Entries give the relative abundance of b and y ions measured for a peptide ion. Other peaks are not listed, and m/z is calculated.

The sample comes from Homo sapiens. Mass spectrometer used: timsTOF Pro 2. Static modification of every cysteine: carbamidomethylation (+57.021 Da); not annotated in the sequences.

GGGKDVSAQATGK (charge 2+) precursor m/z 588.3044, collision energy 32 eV
305.182, 89 y3; 376.219, 30 y4; 415.194, 51 b5; 514.262, 69 b6; 575.315, 16 y6; 601.294, 14 b7; 662.347, 77 y7; 672.331, 14 b8; 761.415, 29 y8; 800.390, 60 b9
876.442, 84 y9; 1004.537, 19 y10; 1061.559, 100 y11

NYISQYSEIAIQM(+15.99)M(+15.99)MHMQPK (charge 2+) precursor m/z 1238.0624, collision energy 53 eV
391.198, 100 b3; 769.352, 32 b6; 918.399, 32 y7; 985.426, 71 b8; 1193.493, 85 y9

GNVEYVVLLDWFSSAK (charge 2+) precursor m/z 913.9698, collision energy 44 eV
271.140, 100 b3; 392.214, 27 y4; 539.282, 32 y5; 563.246, 35 b5; 662.314, 55 b6; 761.383, 33 b7; 840.389, 12 y7; 874.467, 74 b8; 953.473, 40 y8; 1066.557, 71 y9
1165.625, 43 y10; 1264.694, 32 y11; 1435.726, 78 b12

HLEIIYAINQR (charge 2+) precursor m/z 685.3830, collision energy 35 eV
251.150, 100 b2; 303.178, 13 y2; 380.193, 59 b3; 417.220, 53 y3; 493.277, 90 b4; 601.342, 12 y5; 606.361, 41 b5; 764.405, 71 y6; 769.424, 12 b6; 840.461, 54 b7
877.489, 54 y7; 990.573, 66 y8; 1119.616, 90 y9; 1195.647, 58 b10; 1232.700, 25 y10

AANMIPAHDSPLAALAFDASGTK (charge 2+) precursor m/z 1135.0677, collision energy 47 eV
305.182, 36 y3; 388.165, 25 b4; 463.251, 52 y5; 501.249, 100 b5; 806.398, 29 b8; 980.505, 38 y10; 1008.457, 52 b10; 1261.679, 17 y13; 1348.711, 24 y14

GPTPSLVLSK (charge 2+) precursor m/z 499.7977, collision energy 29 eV
256.129, 49 b3; 440.214, 11 b5; 446.297, 100 y4; 559.381, 23 y5; 646.413, 12 y6; 743.466, 83 y7; 844.514, 38 y8

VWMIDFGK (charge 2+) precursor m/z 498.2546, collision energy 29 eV
286.155, 45 b2; 351.203, 62 y3; 466.230, 45 y4; 579.314, 100 y5; 710.354, 61 y6; 896.433, 53 y7